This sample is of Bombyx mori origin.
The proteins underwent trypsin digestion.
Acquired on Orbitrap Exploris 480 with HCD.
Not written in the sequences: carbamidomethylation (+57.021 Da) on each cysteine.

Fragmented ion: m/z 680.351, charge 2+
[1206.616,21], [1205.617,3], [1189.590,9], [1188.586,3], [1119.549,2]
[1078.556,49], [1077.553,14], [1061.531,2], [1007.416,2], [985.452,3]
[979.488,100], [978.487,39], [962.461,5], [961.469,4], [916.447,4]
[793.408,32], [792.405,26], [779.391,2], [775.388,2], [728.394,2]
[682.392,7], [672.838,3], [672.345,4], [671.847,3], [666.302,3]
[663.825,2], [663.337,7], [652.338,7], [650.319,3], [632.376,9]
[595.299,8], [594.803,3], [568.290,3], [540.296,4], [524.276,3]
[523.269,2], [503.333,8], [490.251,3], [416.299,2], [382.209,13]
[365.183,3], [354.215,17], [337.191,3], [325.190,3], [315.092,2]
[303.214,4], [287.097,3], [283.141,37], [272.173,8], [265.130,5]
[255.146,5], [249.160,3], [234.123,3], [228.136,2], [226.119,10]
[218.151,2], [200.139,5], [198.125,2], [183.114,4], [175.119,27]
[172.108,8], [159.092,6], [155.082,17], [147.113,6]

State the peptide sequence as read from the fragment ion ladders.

The precursor's neutral mass is 1358.687 Da, given m/z 680.351 and charge 2+.

Here is the y series, read from the C-terminus and starting from water plus a proton (19.018):
y1 175.119: +156.101 = R
y2 303.214: +128.095 = K
y3 416.299: +113.085 = L/I
y4 503.333: +87.034 = S
y5 632.376: +129.043 = E
y6 792.405: +160.029 = C(+57.02)
y7 978.487: +186.082 = W
y8 1077.553: +99.066 = V
y9 1205.617: +128.064 = Q
MH+ exceeds the last y ion by 154.08, corresponding to possibly G + P

b fragments, read from the N-terminus, starting with one proton (1.007):
b2 155.082: +154.075 = possibly G + P
b3 283.141: +128.059 = Q
b4 382.209: +99.068 = V
b5 568.290: +186.081 = W

Partial sequence: (154.075 Da)QVWCESLKR. L = Leu or Ile.

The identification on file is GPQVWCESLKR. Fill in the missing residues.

154.075 = GP (calculated 154.074)
The whole peptide comes to 1358.677 Da, against 1358.687 measured.

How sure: 90%
Assigned peaks: {"978.487": "y7", "283.141": "b3", "175.119": "y1", "792.405": "y6", "354.215": "a4", "155.082": "b2", "1077.553": "y8", "382.209": "b4", "632.376": "y5", "503.333": "y4", "159.092": "immonium W", "255.146": "a3", "265.130": "b3-H2O", "303.214": "y2", "540.296": "a5", "1188.586": "y9-NH3", "365.183": "b4-NH3", "568.290": "b5", "325.190": "int(PQV)", "1205.617": "y9", "416.299": "y3"}